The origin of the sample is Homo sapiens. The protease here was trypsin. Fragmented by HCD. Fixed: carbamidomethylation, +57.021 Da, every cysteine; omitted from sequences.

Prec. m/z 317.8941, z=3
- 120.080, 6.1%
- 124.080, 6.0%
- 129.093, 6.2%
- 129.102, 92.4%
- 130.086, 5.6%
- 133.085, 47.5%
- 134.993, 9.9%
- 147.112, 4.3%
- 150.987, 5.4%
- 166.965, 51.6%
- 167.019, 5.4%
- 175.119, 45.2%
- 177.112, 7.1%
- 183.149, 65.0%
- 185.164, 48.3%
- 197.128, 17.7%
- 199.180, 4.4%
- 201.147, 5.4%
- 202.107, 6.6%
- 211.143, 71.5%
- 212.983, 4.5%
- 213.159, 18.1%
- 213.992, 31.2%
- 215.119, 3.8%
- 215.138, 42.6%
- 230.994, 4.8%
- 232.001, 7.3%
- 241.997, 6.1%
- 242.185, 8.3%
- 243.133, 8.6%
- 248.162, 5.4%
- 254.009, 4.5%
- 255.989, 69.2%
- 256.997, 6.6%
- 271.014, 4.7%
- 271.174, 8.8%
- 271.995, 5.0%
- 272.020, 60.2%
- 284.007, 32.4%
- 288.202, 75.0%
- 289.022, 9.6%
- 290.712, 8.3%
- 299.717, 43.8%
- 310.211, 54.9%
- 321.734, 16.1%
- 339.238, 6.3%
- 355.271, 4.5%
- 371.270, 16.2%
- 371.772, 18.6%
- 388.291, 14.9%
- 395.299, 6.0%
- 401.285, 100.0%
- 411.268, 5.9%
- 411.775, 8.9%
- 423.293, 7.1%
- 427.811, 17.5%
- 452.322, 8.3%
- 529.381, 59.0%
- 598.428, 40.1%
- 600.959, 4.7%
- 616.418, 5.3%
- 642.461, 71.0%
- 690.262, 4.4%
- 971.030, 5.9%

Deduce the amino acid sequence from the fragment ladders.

Neutral precursor mass: 950.660 Da, from m/z 317.8941 at charge 3+.

y series, reading in from the C-terminus, initial value water plus a proton (19.018):
y1 175.119: +156.101 = R
y2 288.202: +113.083 = L/I
y3 401.285: +113.083 = L/I
y4 529.381: +128.096 = K
y5 642.461: +113.080 = L/I
The gap from the last y ion to the whole peptide (MH+) is 309.21, which corresponds to a gap, not read here

b ions, from the N-terminus, starting at a proton (1.007):
b2 211.143: +210.136 = a gap that fits L/I + P (order open)
b3 310.211: +99.068 = V
b4 423.293: +113.082 = L/I

These singly charged ions give only part of the sequence: [210.136 Da]VLKLLR. Mass does not tell L from I, so L stands for either.

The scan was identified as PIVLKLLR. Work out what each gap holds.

PI weighs 210.137, for the gap of 210.136.
The whole peptide comes to 950.664 Da, against 950.660 measured.

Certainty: 0.99
Marked peaks:
175.119 → y1
183.149 → a2
185.164 → int(IV-CO)
201.147 → y3++
211.143 → b2
213.159 → int(IV)
242.185 → int(LK)
271.174 → y2-NH3
288.202 → y2
310.211 → b3
321.734 → y5++
355.271 → int(LKL)
371.270 → y6++
395.299 → a4
401.285 → y3
423.293 → b4
427.811 → y7++
529.381 → y4
642.461 → y5